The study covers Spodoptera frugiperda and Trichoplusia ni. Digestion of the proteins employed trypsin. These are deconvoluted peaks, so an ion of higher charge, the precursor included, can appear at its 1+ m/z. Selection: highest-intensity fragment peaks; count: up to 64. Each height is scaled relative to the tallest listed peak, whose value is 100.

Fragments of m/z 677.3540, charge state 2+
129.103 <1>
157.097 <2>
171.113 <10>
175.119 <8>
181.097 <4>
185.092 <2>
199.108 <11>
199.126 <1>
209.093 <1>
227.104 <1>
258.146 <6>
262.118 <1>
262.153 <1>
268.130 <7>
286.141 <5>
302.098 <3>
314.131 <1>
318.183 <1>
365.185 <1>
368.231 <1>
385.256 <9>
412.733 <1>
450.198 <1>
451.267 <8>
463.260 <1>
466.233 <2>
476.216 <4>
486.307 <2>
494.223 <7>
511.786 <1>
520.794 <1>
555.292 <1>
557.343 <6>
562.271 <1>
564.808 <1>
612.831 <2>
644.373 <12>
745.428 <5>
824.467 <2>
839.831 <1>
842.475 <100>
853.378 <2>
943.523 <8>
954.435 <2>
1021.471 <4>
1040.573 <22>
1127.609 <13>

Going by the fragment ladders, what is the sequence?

A neutral mass of 1352.693 Da follows from the precursor at m/z 677.3540 with charge 2+.

y ions read from the C-terminal end; the starting point is water plus a proton (19.018):
y1 175.119: +156.101 = R
y3 385.256: +210.137 = a mass that would fit L/I + P
y4 486.307: +101.051 = T
y5 557.343: +71.036 = A
y6 644.373: +87.030 = S
y7 745.428: +101.055 = T
y8 842.475: +97.047 = P
y9 943.523: +101.048 = T
y10 1040.573: +97.050 = P
y11 1127.609: +87.036 = S
The whole peptide (MH+) lies 226.09 above the last y ion, matching a mass that would fit E + P

The b ions, taken from the N-terminus, build up from a proton (1.007):
b2 227.104: +226.097 = a mass that would fit E + P
b3 314.131: +87.027 = S

Reading, N- to C-terminus: [gap 226.097]SPTPTSAT[gap 210.137]R (unresolved stretches are given as masses).

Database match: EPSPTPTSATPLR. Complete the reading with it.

The gap of 226.097 is EP, calculated 226.095.
The gap of 210.137 is PL, calculated 210.137.
The whole peptide comes to 1352.694 Da, against 1352.693 measured.

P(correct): 0.99
Fragment annotation: [(157.097, "int. PS-CO"), (175.119, "y1"), (185.092, "int. PS"), (199.108, "a2"), (209.093, "b2-H2O"), (227.104, "b2"), (286.141, "a3"), (314.131, "b3"), (368.231, "y3-NH3"), (385.256, "y3"), (412.733, "y8-H2O 2+"), (463.260, "y9-H2O 2+"), (486.307, "y4"), (494.223, "b5-H2O"), (511.786, "y10-H2O 2+"), (520.794, "y10 2+"), (557.343, "y5"), (612.831, "y12 2+"), (644.373, "y6"), (745.428, "y7"), (824.467, "y8-H2O"), (842.475, "y8"), (943.523, "y9"), (1040.573, "y10"), (1127.609, "y11")]